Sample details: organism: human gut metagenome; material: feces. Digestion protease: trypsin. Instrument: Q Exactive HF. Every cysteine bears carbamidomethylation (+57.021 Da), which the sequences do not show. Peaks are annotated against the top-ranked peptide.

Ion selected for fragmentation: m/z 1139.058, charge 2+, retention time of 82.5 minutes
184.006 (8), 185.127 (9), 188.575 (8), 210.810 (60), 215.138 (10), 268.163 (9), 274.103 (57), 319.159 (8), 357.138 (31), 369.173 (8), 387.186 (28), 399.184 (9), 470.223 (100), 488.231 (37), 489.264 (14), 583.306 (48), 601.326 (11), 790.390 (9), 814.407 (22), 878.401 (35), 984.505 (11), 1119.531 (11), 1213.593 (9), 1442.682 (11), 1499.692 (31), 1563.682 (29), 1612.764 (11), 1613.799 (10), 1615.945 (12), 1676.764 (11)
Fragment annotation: 185.127 [internal AI] | 215.138 [internal IT] | 274.103 [b3] | 319.159 [y3] | 369.173 [b4-H2O] | 387.186 [b4] | 470.223 [b5-H2O] | 488.231 [b5] | 489.264 [y5] | 583.306 [b6-H2O] | 601.326 [b6] | 814.407 [y8-CH4SO] | 878.401 [y8] | 984.505 [y10-CH4SO] | 1119.531 [y11] | 1442.682 [y16-CH4SO] | 1499.692 [y17-CH4SO] | 1563.682 [y17] | 1612.764 [y18-CH4SO] | 1676.764 [y18]
Possible sequences: {"SDAITIIGGGDSAAAVNQM[+15.9949]GLGDK": "90%"}
Chemical formula: C93H157N27O37S
Bonds covered: 9 of 23
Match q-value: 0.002
Neutral mass: 2276.101 Da
Residues whose order the peaks leave open: S1-A3, G8-A13, A14-V16, N17-M19, G20-L21, G22-K24